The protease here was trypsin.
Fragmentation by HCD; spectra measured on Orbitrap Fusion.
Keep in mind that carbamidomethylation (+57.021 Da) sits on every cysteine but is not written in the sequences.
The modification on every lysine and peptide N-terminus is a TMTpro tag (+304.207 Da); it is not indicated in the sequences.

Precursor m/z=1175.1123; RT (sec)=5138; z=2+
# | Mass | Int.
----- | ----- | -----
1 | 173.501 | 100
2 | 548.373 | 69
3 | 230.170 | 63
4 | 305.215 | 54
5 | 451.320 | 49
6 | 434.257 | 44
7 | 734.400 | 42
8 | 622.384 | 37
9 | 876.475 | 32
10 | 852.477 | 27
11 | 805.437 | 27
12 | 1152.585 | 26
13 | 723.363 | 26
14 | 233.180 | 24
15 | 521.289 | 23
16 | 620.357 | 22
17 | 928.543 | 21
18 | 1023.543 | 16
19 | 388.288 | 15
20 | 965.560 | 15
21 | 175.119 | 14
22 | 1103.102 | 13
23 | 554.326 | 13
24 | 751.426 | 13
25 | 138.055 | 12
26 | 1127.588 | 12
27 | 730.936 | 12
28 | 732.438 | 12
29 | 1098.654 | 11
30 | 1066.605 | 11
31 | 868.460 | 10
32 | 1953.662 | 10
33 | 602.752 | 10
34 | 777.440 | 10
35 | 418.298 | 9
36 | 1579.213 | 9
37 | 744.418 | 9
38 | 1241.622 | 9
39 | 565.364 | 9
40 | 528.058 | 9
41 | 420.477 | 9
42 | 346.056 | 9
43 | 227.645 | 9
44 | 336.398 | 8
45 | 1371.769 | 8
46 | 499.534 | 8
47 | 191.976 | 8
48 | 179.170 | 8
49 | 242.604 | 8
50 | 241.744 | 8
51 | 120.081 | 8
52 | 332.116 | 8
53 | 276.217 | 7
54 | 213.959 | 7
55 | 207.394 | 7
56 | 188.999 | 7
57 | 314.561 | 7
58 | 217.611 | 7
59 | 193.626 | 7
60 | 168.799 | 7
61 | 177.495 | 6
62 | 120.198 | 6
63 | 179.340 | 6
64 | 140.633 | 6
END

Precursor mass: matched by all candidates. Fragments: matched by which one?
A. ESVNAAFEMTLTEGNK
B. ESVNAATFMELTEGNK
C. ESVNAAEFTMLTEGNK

Choice A, ESVNAAFEMTLTEGNK. Matched b and y ion counts: 15 for A, 12 for B and 13 for C.

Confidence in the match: confident
Explained peaks:
- 120.081: Imm-F
- 305.215: cleaved tag
- 434.257: b1
- 451.320: y1
- 521.289: b2
- 565.364: y2
- 620.357: b3
- 622.384: y3
- 734.400: b4
- 751.426: y4
- 777.440: a5
- 805.437: b5
- 852.477: y5
- 876.475: b6
- 965.560: y6
- 1023.543: b7
- 1066.605: y7
- 1152.585: b8